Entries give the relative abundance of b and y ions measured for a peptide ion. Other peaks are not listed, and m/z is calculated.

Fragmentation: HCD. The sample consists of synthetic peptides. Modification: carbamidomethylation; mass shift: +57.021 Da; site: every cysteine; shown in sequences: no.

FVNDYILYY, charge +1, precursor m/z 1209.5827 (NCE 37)
752.361; 4 "b6" / 639.277; 12 "b5" / 476.214; 100 "b4" / 361.187; 40 "b3" / 345.145; 8 "y2" / 247.144; 96 "b2" / 182.081; 5 "y1"

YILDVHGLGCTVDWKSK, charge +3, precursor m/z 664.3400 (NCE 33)
1387.679; 6 "y12" / 1250.620; 54 "y11" / 1193.598; 12 "y10" / 1128.551; 1 "b10" / 1080.514; 36 "y9" / 1023.493; 7 "y8" / 968.520; 2 "b9" / 914.475; 17 "y16++" /
911.499; 3 "b8" / 863.462; 17 "y7" / 857.933; 100 "y15++" / 801.391; 25 "y14++" / 798.414; 1 "b7" / 762.414; 17 "y6" / 743.877; 37 "y13++" / 741.393; 4 "b6" /
694.343; 72 "y12++" / 663.346; 41 "y5" / 625.814; 5 "y11++" / 597.303; 2 "y10++" / 548.319; 62 "y4" / 540.761; 1 "y9++" / 512.250; 1 "y8++" / 505.266; 5 "b4" /
390.239; 1 "b3" / 381.711; 1 "y6++" / 362.240; 29 "y3" / 277.155; 60 "b2" / 234.145; 40 "y2" / 147.113; 8 "y1"

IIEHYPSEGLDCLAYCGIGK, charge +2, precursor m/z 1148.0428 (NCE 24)
1921.846; 2 "b16" / 1802.809; 12 "y16" / 1761.815; 5 "b15" / 1639.745; 78 "y15" / 1598.752; 9 "b14" / 1542.693; 2 "y14" / 1527.715; 5 "b13" / 1455.661; 3 "y13" /
1414.631; 2 "b12" / 1326.618; 12 "y12" / 1254.600; 11 "b11" / 1156.513; 4 "y10" / 1091.501; 3 "y19++" / 1041.486; 12 "y9" / 1034.959; 20 "y18++" / 1026.489; 6 "b9" /
989.937; 4 "b17++" / 970.438; 24 "y17++" / 969.468; 12 "b8" / 901.908; 9 "y16++" / 840.425; 2 "b7" / 820.376; 1 "y15++" / 799.880; 2 "b14++" / 768.371; 11 "y7" /
707.819; 2 "b12++" / 697.334; 16 "y6" / 656.340; 100 "b5" / 534.270; 17 "y5" / 493.277; 34 "b4" / 374.240; 9 "y4" / 317.218; 2 "y3" / 204.134; 11 "y2" /
147.113; 1 "y1"

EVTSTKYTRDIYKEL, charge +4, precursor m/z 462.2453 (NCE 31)
1200.626; 3 "y9" / 1037.563; 2 "y8" / 758.904; 9 "y12++" / 715.388; 15 "y11++" / 664.864; 25 "y10++" / 600.817; 44 "y9++" / 591.293; 3 "b10++" / 572.977; 5 "y14+++" /
552.303; 5 "y4" / 539.954; 100 "y13+++" / 533.780; 6 "b9++" / 519.285; 33 "y8++" / 506.272; 83 "y12+++" / 477.261; 19 "y11+++" / 443.578; 9 "y10+++" / 389.239; 55 "y3" /
261.145; 7 "y2" / 229.118; 23 "b2" / 132.102; 46 "y1"

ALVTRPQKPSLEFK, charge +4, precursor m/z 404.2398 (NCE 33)
720.393; 98 "y6" / 715.412; 24 "y12++" / 665.878; 100 "y11++" / 623.340; 48 "y5" / 615.354; 13 "y10++" / 537.303; 14 "y9++" / 536.308; 17 "y4" / 477.277; 57 "y12+++" /
444.254; 18 "y11+++" / 423.224; 11 "y3" / 360.700; 75 "y6++" / 294.181; 89 "y2" / 185.128; 43 "b2" / 147.113; 57 "y1"

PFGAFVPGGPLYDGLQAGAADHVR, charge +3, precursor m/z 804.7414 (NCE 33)
1375.668; 11 "b14" / 1372.660; 17 "y13" / 1209.597; 31 "y12" / 1094.570; 27 "y11" / 1040.556; 17 "b11" / 1037.549; 11 "y10" / 946.984; 13 "y19++" / 924.465; 52 "y9" /
897.450; 100 "y18++" / 848.924; 7 "y17++" / 830.420; 26 "b9" / 820.413; 12 "y16++" / 796.406; 83 "y8" / 791.902; 9 "y15++" / 773.398; 5 "b8" / 725.369; 72 "y7" /
668.347; 19 "y6" / 619.324; 73 "b6" / 597.310; 14 "y5" / 526.273; 16 "y4" / 520.255; 68 "b5" / 411.246; 55 "y3" / 398.707; 9 "y8++" / 373.187; 45 "b4" /
302.150; 37 "b3" / 274.187; 7 "y2" / 245.128; 24 "b2" / 175.119; 26 "y1"